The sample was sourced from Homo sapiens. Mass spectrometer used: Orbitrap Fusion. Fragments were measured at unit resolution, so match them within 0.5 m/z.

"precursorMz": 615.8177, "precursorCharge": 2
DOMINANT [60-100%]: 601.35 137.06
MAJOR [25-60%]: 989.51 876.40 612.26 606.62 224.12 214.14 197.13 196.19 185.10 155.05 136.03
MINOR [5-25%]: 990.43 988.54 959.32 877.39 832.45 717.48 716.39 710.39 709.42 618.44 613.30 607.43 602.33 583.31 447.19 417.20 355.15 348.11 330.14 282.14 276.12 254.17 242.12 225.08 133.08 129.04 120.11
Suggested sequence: QLIC(cam)DPSYVK(+8) [high, 99%]
Mods: carbamidomethylation on C4 and a heavy SILAC label on K10; Theoretical neutral mass: 1229.6206 Da; Precursor error: +0.2 ppm; Intensity explained: 64%; Order not fixed by the main ion series: Q1-L2, P6-S7
Matched peaks: 136.03 [immonium Y] | 137.06 [y1-H2O] | 155.05 [y1] | 214.14 [a2] | 224.12 [b2-H2O] | 242.12 [b2] | 254.17 [y2] | 355.15 [b3] | 417.20 [y3] | 583.31 [y5-H2O] | 601.35 [y5] | 602.33 [y5 isotope] | 606.62 [p-H2O^2] | 612.26 [b5-H2O] | 709.42 [b6-H2O] | 710.39 [b6-NH3] | 716.39 [y6] | 876.40 [y7] | 877.39 [y7 isotope] | 989.51 [y8] | 990.43 [y8 isotope]